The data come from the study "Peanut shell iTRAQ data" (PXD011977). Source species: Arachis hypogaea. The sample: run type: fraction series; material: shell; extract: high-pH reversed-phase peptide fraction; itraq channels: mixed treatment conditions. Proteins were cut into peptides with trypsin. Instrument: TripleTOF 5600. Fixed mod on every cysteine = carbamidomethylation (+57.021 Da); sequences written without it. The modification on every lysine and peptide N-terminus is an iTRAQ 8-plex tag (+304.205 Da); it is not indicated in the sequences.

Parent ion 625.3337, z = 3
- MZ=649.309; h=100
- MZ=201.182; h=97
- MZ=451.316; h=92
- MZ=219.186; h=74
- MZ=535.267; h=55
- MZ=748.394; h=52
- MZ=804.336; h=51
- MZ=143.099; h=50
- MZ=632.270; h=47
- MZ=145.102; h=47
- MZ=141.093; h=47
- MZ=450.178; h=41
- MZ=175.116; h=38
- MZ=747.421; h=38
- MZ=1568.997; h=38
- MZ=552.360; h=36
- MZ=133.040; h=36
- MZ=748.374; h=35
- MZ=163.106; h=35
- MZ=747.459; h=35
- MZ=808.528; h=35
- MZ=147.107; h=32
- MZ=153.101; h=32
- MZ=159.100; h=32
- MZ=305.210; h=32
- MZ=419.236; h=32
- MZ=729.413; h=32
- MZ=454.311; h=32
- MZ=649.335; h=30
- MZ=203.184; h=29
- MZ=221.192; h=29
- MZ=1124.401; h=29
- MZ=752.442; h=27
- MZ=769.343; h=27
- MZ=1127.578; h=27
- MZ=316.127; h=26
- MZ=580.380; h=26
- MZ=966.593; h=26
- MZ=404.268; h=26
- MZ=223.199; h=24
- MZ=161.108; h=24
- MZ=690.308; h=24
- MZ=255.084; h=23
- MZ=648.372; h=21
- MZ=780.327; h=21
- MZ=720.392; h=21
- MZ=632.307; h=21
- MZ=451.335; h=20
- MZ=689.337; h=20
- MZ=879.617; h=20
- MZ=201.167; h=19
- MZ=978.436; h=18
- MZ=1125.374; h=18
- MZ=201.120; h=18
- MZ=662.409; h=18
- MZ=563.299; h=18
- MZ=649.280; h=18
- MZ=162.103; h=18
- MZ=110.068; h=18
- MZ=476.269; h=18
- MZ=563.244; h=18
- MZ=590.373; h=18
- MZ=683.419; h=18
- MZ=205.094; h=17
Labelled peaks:
451.316	y1 +K
552.360	y2 +T
683.419	y3 +M
1127.578	y7
476.269	b2 +GN
648.372	b4 +AT
747.421	b5 +V
748.374	y11-NH3 2+
729.413	b5-H2O
305.210	whole tag
Possible peptides:
  GNATVPAM[+15.9949]EMTK (likely)
  GNATVPAMEM[+15.9949]TK (long shot)
The site of the modification is ambiguous.